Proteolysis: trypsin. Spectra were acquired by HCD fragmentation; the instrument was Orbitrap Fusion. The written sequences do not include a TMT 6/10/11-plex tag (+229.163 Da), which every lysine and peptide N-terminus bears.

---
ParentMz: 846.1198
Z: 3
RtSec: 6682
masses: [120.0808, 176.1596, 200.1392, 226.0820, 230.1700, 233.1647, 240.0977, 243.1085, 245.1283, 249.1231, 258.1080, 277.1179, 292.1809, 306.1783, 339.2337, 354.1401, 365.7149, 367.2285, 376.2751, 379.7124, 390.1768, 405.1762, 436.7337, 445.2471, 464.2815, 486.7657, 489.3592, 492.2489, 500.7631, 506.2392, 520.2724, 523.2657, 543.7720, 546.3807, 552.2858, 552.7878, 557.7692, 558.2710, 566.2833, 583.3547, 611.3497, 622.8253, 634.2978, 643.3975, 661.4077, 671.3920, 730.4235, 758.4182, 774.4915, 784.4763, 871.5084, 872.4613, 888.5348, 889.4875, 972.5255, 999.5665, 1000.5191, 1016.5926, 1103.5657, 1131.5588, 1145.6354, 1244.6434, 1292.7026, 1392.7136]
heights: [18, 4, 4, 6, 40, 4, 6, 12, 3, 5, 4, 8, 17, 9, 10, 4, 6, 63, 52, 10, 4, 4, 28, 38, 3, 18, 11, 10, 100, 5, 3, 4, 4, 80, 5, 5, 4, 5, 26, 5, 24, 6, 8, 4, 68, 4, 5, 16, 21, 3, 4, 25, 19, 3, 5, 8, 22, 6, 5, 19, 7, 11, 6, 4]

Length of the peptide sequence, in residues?
The peptide has 17 residues.

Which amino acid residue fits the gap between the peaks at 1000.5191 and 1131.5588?
The gap equals 131.0397 and corresponds to methionine (M), which has a residue mass of 131.0405.

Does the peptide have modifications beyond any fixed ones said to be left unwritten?
No, none to report.

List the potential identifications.
HPFFNQMLFEQNIDGLK
Reliability: 99%

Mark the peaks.
500.76: b6^2
546.38: y3
661.41: y4
367.23: b1
376.28: y1
230.17: whole tag
436.73: b5^2
566.28: b7^2
872.46: b5
611.35: b3
1000.52: b6
774.49: y5
1131.56: b7
888.53: y6
120.08: F immonium
758.42: b4
243.11: NQ internal
489.36: y2
1244.64: b8
492.25: b6-NH3^2
339.23: a1
379.71: b4^2
306.18: b3^2
277.12: FE internal
634.30: PFFNQ internal
999.57: y7-NH3
1145.64: y8
1016.59: y7
240.10: EQ-H2O internal
622.83: b8^2
1292.70: y9
730.42: a4
972.53: a6
249.12: FE-CO internal
583.35: a3
1103.57: a7
506.24: PFFN internal
558.27: b7-NH3^2 iso1
390.18: FNQ internal
557.77: b7-NH3^2
643.40: y4-H2O
871.51: y6-NH3
405.18: FEQ internal
258.11: EQ internal
464.28: b2
245.13: PF internal

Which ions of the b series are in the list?
b1, b2, b3, b4, b5, b6, b7 and b8.

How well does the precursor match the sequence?
Against the calculated m/z of 846.1189, the error is +1.0 ppm.